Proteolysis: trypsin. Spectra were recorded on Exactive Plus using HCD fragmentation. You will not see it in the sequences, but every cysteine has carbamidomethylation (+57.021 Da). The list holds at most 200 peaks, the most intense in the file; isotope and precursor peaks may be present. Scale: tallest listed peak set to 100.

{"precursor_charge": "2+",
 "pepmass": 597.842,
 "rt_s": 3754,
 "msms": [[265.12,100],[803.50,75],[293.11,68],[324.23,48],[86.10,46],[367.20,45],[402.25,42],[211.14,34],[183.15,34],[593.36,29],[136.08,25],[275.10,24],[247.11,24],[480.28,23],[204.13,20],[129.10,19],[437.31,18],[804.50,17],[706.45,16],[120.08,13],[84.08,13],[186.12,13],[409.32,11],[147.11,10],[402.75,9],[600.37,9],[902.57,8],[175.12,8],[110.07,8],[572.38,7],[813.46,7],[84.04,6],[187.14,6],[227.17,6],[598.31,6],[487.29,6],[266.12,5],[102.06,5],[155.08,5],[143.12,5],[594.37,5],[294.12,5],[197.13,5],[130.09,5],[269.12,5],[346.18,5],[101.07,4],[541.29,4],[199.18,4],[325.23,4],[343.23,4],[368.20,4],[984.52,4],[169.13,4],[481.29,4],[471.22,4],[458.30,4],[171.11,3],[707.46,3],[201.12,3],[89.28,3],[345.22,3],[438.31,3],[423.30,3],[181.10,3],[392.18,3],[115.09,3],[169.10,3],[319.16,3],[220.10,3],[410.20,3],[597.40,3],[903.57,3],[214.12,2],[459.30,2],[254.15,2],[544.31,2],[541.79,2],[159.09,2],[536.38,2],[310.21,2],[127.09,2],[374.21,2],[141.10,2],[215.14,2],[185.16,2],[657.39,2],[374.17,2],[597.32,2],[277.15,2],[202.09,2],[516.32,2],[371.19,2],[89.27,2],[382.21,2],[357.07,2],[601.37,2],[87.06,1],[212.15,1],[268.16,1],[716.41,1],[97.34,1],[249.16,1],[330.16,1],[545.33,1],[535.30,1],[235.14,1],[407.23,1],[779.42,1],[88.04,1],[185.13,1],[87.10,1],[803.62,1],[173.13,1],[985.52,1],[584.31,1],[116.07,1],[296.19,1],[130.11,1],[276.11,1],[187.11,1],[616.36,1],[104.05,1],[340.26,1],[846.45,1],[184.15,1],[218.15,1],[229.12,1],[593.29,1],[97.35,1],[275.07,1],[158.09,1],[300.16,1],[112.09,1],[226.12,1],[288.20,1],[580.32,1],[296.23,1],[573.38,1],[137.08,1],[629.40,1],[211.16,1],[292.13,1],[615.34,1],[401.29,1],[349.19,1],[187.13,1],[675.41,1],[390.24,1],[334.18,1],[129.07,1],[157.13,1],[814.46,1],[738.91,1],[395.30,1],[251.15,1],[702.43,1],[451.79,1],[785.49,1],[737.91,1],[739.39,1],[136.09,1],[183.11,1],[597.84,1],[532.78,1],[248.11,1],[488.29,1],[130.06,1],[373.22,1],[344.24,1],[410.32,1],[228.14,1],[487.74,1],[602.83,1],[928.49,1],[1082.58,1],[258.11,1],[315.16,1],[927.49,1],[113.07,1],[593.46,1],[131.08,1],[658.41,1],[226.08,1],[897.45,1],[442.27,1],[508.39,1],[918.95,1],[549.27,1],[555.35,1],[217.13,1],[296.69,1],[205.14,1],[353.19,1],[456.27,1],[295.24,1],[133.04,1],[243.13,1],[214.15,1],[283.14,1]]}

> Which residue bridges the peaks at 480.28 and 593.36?
The gap amounts to 113.08; the matching residue is leucine or isoleucine (L/I) at residue mass 113.08.

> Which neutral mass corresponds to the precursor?
1193.669 Da, the result of (m/z minus 1.00728) times 2.

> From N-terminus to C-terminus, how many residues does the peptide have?
10 residues in total.

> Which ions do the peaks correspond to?
147.11 (y1 +K), 204.13 (y2 +G), 367.20 (y3 +Y), 480.28 (y4 +I), 593.36 (y5 +L), 706.45 (y6 +L), 803.50 (y7 +P), 402.25 (y7++), 902.57 (y8 +V), 451.79 (y8++), 293.11 (b2 +EY), 392.18 (b3 +V), 129.10 (y1-H2O), 130.09 (y1-NH3), 186.12 (y2-H2O), 187.11 (y2-NH3), 349.19 (y3-H2O), 275.10 (b2-H2O), 374.17 (b3-H2O), 471.22 (b4-H2O), 584.31 (b5-H2O), 102.06 (a1), 265.12 (a2), 597.84 (parent++), 169.13 (int VP-CO), 183.15 (int PL-CO), 197.13 (int VP), 199.18 (int LL-CO), 211.14 (int PL), 227.17 (int LL), 249.16 (int IY-CO), 277.15 (int IY), 310.21 (int VPL), 324.23 (int PLL), 334.18 (int IYG), 340.26 (int LLI), 390.24 (int LIY), 423.30 (int VPLL), 437.31 (int PLLI), 600.37 (int PLLIY), 657.39 (int PLLIYG), 84.04 (Imm-E-H2O), 84.08 (Imm-K-NH3), 86.10 (Imm-L/I), 136.08 (Imm-Y), 87.10 (Imm-L/I iso1), 130.11 (y1-H2O iso1), 137.08 (Imm-Y iso1), 184.15 (int PL-CO iso1), 187.13 (y2-H2O iso1), 205.14 (y2 iso1), 212.15 (int PL iso1), 266.12 (a2 iso1), 276.11 (b2-H2O iso1), 294.12 (b2 iso1), 325.23 (int PLL iso1), 368.20 (y3 iso1), 402.75 (y7++ iso1), 438.31 (int PLLI iso1), 481.29 (y4 iso1), 594.37 (y5 iso1), 601.37 (int PLLIY iso1), 707.46 (y6 iso1), 804.50 (y7 iso1), 903.57 (y8 iso1)

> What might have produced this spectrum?
EYVPLLIYGK
Estimated probability: 0.99

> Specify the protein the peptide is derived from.
Phosphopentomutase (deoB, Q2RID0), residues 339 to 348 (not unique: other genes encoding it, 1).